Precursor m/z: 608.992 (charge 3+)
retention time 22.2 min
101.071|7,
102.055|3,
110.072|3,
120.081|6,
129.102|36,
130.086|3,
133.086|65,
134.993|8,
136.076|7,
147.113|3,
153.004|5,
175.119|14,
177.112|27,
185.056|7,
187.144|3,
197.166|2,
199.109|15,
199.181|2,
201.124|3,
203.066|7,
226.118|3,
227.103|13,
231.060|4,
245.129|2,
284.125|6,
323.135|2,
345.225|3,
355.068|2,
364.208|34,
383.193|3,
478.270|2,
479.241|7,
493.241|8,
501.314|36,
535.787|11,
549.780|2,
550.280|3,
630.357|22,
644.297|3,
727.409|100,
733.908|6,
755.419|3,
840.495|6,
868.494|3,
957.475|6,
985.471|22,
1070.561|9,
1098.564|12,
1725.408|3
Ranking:
#1 DDKERPPFIPEGVVAR (confidence 99%)
Modifications: none
Formula: C81H129N23O25
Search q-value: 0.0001
From protein: GTP-binding protein 4 (GTPBP4, Q9BZE4)
Position in protein: 369-384
Protein's organism: Homo sapiens
Fragment matches:
101.071|7 (?),
102.055|3 (imm(E)),
110.072|3 (?),
120.081|6 (imm(F)),
129.102|36 (?),
130.086|3 (?),
133.086|65 (?),
134.993|8 (?),
136.076|7 (?),
147.113|3 (?),
153.004|5 (?),
175.119|14 (y1+),
177.112|27 (?),
185.056|7 (?),
187.144|3 (?),
197.166|2 (?),
199.109|15 (int. PE-CO),
199.181|2 (?),
201.124|3 (?),
203.066|7 (a2+),
226.118|3 (?),
227.103|13 (int. PE),
231.060|4 (b2+),
245.129|2 (int. PF),
284.125|6 (int. PEG),
323.135|2 (?),
345.225|3 (y3+),
355.068|2 (?),
364.208|34 (y7++),
383.193|3 (int. PEGV),
478.270|2 (?),
479.241|7 (?),
493.241|8 (b8++),
501.314|36 (y5+),
535.787|11 (?),
549.780|2 (b9++),
550.280|3 (?),
630.357|22 (y6+),
644.297|3 (b5+),
727.409|100 (y7+),
733.908|6 (y13++),
755.419|3 (?),
840.495|6 (y8+),
868.494|3 (?),
957.475|6 (a8+),
985.471|22 (b8+),
1070.561|9 (a9+),
1098.564|12 (b9+),
1725.408|3 (?)

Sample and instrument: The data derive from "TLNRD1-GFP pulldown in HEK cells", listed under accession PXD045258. This sample is of Homo sapiens origin. Digestion: trypsin. Note that the data were acquired on Orbitrap Fusion Lumos with HCD fragmentation.